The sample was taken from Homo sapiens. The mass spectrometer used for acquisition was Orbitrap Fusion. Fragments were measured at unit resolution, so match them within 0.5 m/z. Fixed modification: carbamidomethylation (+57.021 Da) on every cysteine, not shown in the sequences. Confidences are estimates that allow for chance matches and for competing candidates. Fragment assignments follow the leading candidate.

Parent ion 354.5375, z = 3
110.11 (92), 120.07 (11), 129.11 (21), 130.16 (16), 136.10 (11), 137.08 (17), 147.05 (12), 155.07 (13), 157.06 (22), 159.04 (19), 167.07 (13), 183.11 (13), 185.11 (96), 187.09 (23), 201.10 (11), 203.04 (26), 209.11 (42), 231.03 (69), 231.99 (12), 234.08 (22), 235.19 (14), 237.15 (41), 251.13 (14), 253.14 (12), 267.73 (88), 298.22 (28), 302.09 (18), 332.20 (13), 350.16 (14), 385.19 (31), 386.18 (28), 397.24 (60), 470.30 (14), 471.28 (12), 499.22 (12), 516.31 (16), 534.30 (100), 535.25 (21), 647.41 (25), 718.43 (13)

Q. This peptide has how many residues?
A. Its length is 9 residues.

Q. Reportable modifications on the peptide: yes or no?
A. Yes, this peptide has a heavy SILAC label on R9.

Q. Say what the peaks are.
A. 185.11 is y1, 298.22 is y2, 397.24 is y3, 534.30 is y4, 267.73 is y4 2+, 647.41 is y5, 718.43 is y6, 167.07 is y1-H2O, 201.10 is a2, 110.11 is Imm-H, 535.25 is y4 iso1

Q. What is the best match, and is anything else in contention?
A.
- LDDAIHVLR(+10)	0.99

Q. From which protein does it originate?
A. Transcription factor 4 (TCF4, P15884), residues 393 to 401 (other genes whose proteins hold it: 1).